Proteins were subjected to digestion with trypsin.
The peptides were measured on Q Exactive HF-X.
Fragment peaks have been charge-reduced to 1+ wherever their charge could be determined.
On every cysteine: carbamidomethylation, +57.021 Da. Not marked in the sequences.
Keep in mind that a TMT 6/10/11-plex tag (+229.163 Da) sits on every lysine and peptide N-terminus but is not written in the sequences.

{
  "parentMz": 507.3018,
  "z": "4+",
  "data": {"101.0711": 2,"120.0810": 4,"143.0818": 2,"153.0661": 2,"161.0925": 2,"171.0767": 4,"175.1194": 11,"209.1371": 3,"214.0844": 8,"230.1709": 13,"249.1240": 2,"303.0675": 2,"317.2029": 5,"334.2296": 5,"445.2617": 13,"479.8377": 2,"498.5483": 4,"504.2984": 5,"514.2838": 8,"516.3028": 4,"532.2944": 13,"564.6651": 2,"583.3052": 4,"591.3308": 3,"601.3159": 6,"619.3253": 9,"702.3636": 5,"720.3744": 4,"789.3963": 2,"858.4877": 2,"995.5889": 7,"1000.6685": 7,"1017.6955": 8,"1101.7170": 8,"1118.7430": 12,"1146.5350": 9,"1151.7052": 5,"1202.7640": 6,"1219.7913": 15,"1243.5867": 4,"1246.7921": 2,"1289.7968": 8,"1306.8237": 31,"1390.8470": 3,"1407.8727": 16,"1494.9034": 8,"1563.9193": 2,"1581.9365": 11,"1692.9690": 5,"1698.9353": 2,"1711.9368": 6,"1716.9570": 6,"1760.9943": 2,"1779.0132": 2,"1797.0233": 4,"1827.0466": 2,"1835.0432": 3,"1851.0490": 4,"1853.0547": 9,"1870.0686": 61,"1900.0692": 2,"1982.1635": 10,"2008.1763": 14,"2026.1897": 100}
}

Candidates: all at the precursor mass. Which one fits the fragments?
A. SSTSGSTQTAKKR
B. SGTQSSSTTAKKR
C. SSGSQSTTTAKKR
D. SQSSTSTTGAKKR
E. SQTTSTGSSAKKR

Option D. Matches (b and y ions) = 2 for A, 2 for B, 2 for C, 13 for D and 4 for E.

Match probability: 0.99
Annotation:
  175.1194 y1
  1017.6955 y5
  1118.7430 y6
  1219.7913 y7
  1306.8237 y8
  1407.8727 y9
  1494.9034 y10
  1581.9365 y11
  317.2029 b1
  445.2617 b2
  532.2944 b3
  619.3253 b4
  720.3744 b5
  1000.6685 y5-NH3
  1101.7170 y6-NH3
  1202.7640 y7-NH3
  1289.7968 y8-NH3
  1390.8470 y9-NH3
  1563.9193 y11-H2O
  1692.9690 y12-NH3
  514.2838 b3-H2O
  601.3159 b4-H2O
  702.3636 b5-H2O
  789.3963 b6-H2O
  1835.0432 b12-NH3
  504.2984 a3
  591.3308 a4
  2026.1897 precursor
  101.0711 immonium Q
  230.1709 cleaved tag